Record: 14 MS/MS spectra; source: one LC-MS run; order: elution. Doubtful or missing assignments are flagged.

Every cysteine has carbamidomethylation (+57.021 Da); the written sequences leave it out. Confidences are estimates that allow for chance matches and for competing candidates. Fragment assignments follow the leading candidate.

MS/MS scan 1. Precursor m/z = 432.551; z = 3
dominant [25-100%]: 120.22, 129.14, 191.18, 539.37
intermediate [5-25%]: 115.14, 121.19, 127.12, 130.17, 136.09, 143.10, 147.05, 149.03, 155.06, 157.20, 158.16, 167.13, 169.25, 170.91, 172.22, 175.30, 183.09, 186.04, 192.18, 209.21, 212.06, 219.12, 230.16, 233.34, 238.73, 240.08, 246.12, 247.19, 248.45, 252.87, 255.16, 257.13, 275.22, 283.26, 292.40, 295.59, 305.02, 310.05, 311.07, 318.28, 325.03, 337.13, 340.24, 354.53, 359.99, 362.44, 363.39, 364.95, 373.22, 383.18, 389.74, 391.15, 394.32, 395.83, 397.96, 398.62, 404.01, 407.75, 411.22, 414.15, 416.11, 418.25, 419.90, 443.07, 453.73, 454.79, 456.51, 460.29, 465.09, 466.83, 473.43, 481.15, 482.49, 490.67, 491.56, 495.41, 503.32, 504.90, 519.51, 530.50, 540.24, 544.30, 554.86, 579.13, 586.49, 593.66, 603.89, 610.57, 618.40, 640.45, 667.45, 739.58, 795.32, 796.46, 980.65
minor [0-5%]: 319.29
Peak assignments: no ion series assigned
Top candidate: none found

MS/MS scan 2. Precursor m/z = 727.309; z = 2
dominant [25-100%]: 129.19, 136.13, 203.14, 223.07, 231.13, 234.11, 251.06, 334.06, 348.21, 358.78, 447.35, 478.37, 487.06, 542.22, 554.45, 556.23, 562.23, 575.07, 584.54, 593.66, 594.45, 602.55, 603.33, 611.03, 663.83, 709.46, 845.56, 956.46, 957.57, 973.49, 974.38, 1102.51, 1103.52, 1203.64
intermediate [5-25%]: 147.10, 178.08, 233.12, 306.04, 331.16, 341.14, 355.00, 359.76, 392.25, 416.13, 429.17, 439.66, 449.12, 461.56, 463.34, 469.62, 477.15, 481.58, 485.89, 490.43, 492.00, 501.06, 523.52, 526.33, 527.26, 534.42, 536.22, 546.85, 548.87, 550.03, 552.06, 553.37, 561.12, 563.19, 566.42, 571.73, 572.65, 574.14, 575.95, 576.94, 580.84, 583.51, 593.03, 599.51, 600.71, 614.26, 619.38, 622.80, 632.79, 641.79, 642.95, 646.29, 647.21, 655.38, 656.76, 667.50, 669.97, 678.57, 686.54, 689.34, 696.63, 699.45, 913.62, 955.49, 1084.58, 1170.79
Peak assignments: no ion series assigned
Top candidate: no reliable match

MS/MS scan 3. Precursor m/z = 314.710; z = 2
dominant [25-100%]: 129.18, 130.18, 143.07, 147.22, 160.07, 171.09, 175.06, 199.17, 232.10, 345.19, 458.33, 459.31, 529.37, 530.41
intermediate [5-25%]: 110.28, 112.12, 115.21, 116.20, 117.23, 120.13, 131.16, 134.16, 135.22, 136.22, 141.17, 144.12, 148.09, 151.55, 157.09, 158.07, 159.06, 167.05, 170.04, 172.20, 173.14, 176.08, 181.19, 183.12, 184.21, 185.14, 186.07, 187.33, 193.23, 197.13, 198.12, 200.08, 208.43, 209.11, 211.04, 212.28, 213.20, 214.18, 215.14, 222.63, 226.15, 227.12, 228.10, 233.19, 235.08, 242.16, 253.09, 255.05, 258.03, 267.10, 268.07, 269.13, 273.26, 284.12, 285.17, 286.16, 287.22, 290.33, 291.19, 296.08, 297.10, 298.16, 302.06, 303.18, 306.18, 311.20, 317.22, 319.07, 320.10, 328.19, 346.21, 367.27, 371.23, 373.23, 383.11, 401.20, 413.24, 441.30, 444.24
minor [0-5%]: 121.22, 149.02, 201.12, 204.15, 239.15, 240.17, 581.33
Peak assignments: no ion series assigned
Top candidate: none found

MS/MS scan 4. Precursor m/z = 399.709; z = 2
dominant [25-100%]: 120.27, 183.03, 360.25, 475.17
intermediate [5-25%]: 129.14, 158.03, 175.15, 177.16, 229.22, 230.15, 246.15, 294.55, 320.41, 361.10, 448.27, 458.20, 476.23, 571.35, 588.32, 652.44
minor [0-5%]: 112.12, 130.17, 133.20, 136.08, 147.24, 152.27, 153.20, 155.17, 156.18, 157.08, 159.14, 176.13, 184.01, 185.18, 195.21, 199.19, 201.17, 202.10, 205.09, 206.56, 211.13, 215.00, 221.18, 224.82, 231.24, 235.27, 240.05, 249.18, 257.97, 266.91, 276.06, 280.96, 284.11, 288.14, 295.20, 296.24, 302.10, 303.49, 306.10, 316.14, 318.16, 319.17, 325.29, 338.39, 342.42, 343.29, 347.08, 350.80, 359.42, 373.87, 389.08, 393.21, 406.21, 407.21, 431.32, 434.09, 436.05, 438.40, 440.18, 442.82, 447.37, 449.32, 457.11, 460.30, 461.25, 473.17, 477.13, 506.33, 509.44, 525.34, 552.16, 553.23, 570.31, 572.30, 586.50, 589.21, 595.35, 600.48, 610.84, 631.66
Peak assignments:
y_1	175.15
y_2	246.15
y_3	360.25
y_4	475.17
y_5	588.32
b_1	112.12
b_2	211.13
b_5	553.23
y_1-18	157.08
y_4-17	458.20
y_5-18	570.31
b_3-18	306.10
a_2	183.03
y_2-17 or y_4-18^2	229.22
y_3 M+1	361.10
y_4 M+1	476.23
y_5 M+1	589.21
Top candidate: (-17.03)-QVIDNAR
Probability correct: 95%
Matched intensity: 50%
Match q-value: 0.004

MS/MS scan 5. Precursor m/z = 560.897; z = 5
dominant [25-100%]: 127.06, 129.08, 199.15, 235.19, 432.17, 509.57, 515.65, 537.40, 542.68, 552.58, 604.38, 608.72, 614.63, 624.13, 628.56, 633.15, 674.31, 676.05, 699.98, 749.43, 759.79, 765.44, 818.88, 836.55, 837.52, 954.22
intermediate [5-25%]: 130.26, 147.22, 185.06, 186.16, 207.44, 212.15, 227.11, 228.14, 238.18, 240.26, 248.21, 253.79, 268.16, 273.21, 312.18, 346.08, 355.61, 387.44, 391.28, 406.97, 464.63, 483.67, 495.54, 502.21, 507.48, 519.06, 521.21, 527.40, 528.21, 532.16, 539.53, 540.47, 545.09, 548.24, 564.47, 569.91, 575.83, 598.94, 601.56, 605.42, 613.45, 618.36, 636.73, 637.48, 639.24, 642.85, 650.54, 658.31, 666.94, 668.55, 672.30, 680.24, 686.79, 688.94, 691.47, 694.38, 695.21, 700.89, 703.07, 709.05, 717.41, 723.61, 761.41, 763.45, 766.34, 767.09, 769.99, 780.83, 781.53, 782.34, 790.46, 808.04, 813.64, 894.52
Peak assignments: no ion series assigned
Top candidate: no reliable match

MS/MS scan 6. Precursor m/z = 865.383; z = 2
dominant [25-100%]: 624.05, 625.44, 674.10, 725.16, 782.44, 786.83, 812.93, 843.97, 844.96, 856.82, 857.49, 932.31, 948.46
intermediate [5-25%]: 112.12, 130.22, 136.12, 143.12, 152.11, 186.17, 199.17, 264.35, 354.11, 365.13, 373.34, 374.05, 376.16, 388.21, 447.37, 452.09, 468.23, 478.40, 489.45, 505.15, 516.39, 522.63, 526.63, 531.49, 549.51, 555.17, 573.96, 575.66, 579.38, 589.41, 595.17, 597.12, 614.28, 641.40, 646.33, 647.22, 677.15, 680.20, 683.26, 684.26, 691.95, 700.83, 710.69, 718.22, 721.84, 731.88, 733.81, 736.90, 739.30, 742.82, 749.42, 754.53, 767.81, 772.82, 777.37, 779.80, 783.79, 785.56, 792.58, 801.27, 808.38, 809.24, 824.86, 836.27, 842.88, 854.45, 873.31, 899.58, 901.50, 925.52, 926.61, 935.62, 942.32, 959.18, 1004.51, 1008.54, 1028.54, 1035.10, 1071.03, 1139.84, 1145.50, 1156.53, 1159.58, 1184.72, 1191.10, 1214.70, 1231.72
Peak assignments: no ion series assigned
Top candidate: no peptide assigned

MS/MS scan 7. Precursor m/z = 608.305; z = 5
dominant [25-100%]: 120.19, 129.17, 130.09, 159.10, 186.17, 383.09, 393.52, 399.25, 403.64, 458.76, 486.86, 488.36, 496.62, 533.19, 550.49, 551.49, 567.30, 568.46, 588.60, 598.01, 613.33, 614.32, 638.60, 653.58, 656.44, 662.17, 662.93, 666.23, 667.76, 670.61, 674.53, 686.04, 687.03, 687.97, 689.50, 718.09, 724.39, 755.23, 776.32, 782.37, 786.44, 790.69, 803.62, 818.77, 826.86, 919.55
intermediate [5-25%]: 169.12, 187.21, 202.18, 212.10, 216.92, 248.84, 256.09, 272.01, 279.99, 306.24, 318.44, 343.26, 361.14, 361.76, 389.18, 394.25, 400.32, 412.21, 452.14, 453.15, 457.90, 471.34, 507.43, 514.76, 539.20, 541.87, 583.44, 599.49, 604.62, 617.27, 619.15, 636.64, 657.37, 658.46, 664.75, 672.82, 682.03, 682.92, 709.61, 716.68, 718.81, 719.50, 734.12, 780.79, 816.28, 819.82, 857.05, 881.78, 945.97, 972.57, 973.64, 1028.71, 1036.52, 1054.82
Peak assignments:
y_3	389.18
y_4	488.36
y_5	617.27
y_6	674.53
y_7	803.62
y_14^2	755.23
y_17^3	613.33
y_18^3	662.17
y_20^3	724.39
b_3	343.26
y_1-18	129.17
b_2-18	212.10
b_4-18	453.15
b_9-18	1036.52
a_2	202.18
b_4 or y_4-17	471.34
y_19^3 or y_13^2	686.04
y_21^3 or y_7-17	786.44
y_15^2 or y_22^3	818.77
immonium F	120.19
immonium W	159.10
Top candidate: QTLQNPWDAFAEKHPVGSEVEGEVKNK
Probability correct: 95%
Matched intensity: 28%
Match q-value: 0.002

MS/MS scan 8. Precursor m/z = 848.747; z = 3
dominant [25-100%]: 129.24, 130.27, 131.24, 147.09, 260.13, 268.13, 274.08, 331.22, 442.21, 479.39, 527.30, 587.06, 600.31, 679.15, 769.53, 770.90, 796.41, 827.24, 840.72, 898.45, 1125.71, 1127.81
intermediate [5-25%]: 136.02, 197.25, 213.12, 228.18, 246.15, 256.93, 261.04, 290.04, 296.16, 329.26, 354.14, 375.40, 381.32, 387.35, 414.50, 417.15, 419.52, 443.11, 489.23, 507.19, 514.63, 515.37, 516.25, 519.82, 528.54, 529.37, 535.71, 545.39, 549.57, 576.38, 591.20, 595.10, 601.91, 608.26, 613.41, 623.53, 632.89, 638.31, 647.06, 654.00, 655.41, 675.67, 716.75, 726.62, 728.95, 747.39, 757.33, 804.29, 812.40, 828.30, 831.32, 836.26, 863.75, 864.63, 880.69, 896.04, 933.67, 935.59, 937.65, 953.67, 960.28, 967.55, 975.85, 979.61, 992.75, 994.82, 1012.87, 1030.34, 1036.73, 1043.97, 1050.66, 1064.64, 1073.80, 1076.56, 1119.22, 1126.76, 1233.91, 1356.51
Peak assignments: no ion series assigned
Top candidate: unassigned

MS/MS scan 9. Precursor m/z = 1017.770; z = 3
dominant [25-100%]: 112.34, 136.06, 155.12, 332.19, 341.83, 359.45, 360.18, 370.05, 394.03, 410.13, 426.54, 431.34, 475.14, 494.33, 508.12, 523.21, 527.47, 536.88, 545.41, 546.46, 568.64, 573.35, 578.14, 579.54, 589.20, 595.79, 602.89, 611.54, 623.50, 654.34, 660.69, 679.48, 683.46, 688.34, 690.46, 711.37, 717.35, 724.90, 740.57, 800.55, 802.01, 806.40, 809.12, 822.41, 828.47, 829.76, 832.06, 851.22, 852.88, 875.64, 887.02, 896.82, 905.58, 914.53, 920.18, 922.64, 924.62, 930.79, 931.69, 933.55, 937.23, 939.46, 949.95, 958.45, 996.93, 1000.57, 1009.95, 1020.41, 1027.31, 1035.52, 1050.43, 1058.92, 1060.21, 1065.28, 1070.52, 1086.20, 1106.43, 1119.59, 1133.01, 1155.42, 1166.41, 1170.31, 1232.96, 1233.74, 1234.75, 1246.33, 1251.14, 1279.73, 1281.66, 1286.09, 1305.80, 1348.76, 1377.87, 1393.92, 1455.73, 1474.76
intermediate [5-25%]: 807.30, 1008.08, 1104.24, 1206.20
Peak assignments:
y_10	1070.52
y_11	1233.74
y_14	1474.76
y_16^2	852.88
y_19^2	1009.95
y_22^2	1166.41
b_9	920.18
b_14^2	724.90
y_23^2 or b_24^2	1246.33
immonium Y	136.06
Top candidate: GGADEMCQALCPGTEAVAYSMPHGDDALK
Probability correct: 45%
Not ruled out: none of these [55%]

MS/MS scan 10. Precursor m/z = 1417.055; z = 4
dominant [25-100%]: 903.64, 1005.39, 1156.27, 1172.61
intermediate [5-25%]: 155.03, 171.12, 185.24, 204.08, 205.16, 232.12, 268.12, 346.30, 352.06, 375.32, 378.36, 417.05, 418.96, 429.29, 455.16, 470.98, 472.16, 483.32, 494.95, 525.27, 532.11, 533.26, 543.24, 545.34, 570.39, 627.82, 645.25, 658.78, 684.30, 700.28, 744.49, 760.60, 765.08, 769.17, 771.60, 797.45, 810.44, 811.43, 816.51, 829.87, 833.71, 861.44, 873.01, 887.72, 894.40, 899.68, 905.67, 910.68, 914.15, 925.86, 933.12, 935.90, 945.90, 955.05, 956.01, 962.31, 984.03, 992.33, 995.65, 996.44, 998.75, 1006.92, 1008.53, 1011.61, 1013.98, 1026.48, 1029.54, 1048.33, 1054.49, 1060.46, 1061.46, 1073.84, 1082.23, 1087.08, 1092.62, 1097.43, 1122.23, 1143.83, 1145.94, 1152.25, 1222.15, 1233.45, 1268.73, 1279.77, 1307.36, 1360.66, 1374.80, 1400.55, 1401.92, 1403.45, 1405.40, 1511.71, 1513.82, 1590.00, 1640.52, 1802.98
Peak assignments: no ion series assigned
Top candidate: unknown

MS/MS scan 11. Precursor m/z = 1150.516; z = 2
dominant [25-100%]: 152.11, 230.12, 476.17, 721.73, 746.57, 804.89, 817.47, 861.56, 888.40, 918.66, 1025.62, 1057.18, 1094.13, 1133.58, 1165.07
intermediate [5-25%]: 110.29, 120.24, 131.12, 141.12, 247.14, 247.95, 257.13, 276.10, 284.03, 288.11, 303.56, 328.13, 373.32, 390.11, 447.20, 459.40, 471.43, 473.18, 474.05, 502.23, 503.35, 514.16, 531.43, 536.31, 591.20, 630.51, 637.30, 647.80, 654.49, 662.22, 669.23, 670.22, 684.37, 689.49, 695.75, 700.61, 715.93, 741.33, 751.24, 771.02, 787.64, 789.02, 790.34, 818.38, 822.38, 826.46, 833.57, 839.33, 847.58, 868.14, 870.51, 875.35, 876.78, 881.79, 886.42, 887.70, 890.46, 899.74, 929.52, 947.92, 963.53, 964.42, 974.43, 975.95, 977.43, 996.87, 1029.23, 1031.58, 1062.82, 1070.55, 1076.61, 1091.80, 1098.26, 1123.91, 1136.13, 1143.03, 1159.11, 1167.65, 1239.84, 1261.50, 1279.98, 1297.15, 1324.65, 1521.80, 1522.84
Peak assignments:
y_5	503.35
y_7	689.49
y_8	746.57
y_9	817.47
y_15	1521.80
y_4-17	373.32
b_2-18	141.12
b_6-17	531.43
a_2	131.12
b_11-17 or y_12-17	1133.58
immonium F	120.24
y_9 M+1	818.38
y_15 M+1	1522.84
Top candidate: SAGFANACLEEADFAGADLSGAR
Probability correct: 85%
Not ruled out: none of these [15%]
Matched intensity: 14%
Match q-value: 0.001

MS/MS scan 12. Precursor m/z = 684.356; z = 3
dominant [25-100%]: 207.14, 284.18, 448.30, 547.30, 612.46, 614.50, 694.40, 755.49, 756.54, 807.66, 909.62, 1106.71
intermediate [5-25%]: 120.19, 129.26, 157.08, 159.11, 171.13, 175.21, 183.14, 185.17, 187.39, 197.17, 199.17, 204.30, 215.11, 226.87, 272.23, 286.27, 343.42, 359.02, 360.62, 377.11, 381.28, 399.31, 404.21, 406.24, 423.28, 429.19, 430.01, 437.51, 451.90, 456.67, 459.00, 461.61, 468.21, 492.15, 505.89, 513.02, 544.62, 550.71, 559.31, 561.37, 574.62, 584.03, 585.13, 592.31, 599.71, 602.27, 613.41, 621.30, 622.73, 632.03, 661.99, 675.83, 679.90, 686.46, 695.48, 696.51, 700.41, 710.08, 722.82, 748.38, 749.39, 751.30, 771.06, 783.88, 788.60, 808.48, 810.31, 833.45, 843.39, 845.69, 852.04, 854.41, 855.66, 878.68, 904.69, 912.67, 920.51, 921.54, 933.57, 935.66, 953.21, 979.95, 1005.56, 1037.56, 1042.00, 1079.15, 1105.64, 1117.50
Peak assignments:
y_1	175.21
y_3	377.11
y_4	448.30
y_5	547.30
y_6	694.40
y_7	807.66
y_8	878.68
y_9	935.66
y_11	1105.64
y_16^2	852.04
b_6	748.38
a_2	207.14
immonium F	120.19
y_6 M+1	695.48
y_7 M+1	808.48
Top candidate: SFNDRQPTGLGALFVAAMR
Probability correct: 99%
Matched intensity: 23%
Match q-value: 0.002

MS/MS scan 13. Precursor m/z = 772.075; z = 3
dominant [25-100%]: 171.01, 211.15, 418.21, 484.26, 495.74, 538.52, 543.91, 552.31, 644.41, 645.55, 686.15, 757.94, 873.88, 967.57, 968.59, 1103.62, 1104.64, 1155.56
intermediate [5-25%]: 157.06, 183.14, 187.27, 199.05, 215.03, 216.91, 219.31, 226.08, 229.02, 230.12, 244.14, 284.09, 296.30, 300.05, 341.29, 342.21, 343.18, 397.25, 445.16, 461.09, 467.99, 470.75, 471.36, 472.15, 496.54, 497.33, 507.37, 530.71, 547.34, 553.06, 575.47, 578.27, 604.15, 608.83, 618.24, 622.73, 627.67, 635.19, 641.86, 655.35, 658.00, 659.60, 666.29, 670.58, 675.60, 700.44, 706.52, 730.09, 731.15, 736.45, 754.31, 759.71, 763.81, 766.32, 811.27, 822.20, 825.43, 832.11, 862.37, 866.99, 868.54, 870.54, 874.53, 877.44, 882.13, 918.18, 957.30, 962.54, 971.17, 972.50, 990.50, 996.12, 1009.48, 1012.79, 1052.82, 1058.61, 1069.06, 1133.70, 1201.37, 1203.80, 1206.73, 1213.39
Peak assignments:
y_3	418.21
y_4	547.34
y_5	644.41
y_7	870.54
y_8	967.57
y_8^2	484.26
b_4^2	219.31
b_10	990.50
b_10^2	495.74
b_11	1103.62
b_11^2	552.31
b_12^2	608.83
b_10-18	972.50
y_5 M+1	645.55
y_8 M+1	968.59
b_11 M+1	1104.64
Top candidate: IEGHPDGVQGLLMPLIPEGWR
Probability correct: 95%
Matched intensity: 28%
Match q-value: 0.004

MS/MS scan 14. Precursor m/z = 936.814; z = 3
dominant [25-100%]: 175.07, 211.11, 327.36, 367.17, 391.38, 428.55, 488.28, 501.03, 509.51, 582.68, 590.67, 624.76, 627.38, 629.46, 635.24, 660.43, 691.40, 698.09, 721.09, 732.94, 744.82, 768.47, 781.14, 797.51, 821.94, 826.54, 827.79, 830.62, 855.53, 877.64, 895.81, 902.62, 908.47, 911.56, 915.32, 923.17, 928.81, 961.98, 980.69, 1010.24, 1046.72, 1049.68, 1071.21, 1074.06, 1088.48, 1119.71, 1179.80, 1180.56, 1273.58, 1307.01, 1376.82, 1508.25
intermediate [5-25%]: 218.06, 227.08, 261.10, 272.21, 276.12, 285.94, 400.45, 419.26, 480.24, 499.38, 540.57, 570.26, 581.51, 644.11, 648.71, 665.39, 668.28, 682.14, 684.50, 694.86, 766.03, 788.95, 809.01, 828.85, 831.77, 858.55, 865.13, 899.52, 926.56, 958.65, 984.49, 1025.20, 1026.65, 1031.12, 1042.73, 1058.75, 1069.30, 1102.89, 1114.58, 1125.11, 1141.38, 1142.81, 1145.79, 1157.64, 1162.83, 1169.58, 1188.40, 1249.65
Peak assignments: no ion series assigned
Top candidate: not identified

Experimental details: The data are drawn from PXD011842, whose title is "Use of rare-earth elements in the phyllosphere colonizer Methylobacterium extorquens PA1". Derived from Methylorubrum extorquens PA1. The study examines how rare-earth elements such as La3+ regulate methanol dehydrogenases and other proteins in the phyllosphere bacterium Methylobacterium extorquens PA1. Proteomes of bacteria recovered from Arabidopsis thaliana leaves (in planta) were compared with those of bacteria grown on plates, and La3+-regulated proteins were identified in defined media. Sample conditions: strain: PA1; material: bacterial cells. Proteins were proteolysed with trypsin. The instrument was Orbitrap Fusion, and the fragmentation method was HCD. Expect fragment mass errors of up to 0.5 m/z.